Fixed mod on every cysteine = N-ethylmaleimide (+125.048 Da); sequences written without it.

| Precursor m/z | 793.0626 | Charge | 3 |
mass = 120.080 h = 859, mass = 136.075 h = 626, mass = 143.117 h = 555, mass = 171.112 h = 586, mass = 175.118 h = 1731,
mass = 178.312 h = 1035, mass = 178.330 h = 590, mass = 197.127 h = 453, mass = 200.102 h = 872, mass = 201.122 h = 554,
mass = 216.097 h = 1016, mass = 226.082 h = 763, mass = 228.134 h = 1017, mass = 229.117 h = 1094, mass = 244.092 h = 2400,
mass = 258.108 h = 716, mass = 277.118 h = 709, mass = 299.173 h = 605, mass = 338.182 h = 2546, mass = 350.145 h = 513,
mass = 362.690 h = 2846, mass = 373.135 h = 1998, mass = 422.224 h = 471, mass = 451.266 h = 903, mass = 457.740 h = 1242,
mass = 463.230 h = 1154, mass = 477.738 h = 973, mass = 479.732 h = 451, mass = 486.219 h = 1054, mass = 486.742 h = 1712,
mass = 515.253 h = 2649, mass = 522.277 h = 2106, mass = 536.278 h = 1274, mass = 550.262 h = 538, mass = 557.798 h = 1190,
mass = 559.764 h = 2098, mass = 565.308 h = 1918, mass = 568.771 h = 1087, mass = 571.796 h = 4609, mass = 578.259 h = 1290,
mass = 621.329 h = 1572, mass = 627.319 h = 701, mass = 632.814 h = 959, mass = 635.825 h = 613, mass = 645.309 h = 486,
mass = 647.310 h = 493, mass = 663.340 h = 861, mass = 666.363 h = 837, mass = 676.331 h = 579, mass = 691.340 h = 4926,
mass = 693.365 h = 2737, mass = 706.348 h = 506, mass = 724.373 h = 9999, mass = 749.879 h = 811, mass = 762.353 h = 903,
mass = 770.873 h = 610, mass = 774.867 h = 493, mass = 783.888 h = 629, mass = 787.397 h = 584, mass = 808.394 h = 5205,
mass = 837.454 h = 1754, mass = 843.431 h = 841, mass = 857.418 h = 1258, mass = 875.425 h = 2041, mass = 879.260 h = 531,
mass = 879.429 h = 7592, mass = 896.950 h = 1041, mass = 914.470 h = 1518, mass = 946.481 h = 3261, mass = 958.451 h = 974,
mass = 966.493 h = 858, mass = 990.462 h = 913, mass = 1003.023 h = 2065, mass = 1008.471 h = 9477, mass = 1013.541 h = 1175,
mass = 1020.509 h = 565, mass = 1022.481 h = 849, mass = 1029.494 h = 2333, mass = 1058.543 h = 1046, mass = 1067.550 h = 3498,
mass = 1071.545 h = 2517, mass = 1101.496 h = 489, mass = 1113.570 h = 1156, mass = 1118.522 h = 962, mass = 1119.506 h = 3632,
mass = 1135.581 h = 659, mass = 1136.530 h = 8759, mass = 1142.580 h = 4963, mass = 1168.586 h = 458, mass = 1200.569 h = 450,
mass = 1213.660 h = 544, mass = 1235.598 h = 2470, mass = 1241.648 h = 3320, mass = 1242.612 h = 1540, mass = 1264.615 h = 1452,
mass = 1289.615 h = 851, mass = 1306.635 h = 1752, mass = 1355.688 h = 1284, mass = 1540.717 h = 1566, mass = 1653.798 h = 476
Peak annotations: y1 +R at 175.118, y2 +Y at 338.182, y3 +L at 451.266, y4 +N at 565.308, y5 +Q at 693.365, y6 +D at 808.394, y7 +A at 879.429, y8 +E at 1008.471, y9 +Q at 1136.530, y9++ at 568.771, y10 +V at 1235.598, y11 +A at 1306.635, b2 +ID at 229.117, b5 +PDH at 578.259, b6 +I at 691.340, b8 +PS at 875.425, b9++ +P at 486.742, b10 +V at 1071.545, b10++ at 536.278, b11 +A at 1142.580, b11++ at 571.796, b12 +V at 1241.648, b12++ at 621.329, b14++ +QE at 749.879, b19++ at 1020.509, y8-H2O at 990.462, y9-H2O at 1118.522, y9-NH3 at 1119.506, y9-H2O++ at 559.764, y11-NH3 at 1289.615, y11-NH3++ at 645.309, b8-H2O at 857.418, b9-H2O++ at 477.738, a2 at 201.122, a5 at 550.262, a6 at 663.340, a12 at 1213.660, int VA-CO at 143.117, int VA at 171.112, int PV at 197.127, int DQ-CO at 216.097, int VQ at 228.134, int DQ at 244.092, int QE at 258.108, int AVQ at 299.173, int PDH at 350.145, int PDHI at 463.230, int PDHIPS at 647.310, Imm-Y at 136.075
First choice: IDPDHIPSPVAVQEADQNLYR
Confidence: confident
Modified residues: none; Chemical formula: C104H161N29O35; Monoisotopic mass: 2376.1710 Da; Precursor mass error: -2.1 ppm; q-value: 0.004; Source protein: Protein transporter SEC24 (FGENESH: predicted gene_9.105, A0A0K3CIY3); Order taken from the database: I1-D2, P3-H5, P7-S8

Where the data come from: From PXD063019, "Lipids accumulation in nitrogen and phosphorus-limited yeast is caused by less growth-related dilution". Species listed for the study: Yarrowia lipolytica and Rhodotorula toruloides. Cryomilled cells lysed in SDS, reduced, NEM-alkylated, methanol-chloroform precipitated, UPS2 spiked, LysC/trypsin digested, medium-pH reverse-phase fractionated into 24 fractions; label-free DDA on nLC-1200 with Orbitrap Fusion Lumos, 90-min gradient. Conditions of this sample: strain: IFO0880; material: cells; method: label-free data-dependent acquisition, Orbitrap Fusion Lumos. Protein digestion was performed with trypsin. These are HCD spectra.